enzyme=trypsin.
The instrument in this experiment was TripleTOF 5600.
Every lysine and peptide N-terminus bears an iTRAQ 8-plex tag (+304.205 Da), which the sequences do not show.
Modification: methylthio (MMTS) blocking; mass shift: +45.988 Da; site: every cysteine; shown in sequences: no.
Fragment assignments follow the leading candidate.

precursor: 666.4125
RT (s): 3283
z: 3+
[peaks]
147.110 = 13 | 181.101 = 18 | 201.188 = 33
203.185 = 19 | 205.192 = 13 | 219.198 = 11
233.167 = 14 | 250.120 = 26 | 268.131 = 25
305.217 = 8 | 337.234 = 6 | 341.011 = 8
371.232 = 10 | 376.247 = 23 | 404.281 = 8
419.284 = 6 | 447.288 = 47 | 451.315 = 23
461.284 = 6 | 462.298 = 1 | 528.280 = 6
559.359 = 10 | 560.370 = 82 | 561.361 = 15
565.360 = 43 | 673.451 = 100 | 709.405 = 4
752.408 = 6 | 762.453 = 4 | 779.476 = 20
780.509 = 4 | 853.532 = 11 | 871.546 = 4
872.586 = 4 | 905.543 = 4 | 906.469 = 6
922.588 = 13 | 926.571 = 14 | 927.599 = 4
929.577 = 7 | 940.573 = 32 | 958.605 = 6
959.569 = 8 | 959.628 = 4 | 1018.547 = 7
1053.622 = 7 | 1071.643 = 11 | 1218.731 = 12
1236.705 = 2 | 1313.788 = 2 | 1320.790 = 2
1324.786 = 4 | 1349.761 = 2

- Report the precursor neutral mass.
  Multiplying (m/z − 1.00728) by 3 gives a neutral mass of 1996.216 Da.

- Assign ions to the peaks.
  [(451.315, "y1"), (565.360, "y2"), (926.571, "y5"), (1324.786, "y9"), (376.247, "b1"), (447.288, "b2"), (560.370, "b3"), (673.451, "b4"), (871.546, "b6"), (958.605, "b7"), (1218.731, "b9"), (762.453, "y4-NH3"), (853.532, "b6-H2O"), (940.573, "b7-H2O"), (1313.788, "b10-H2O"), (419.284, "a2")]

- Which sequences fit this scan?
  1) AAILPTSIFLTNK, secure, 99%

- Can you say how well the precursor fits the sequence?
  Error in ppm: -1.3 (calculated m/z 666.4134).

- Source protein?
  Protein arginine N-methyltransferase 5 (PRMT5, O14744), residues 228 to 240.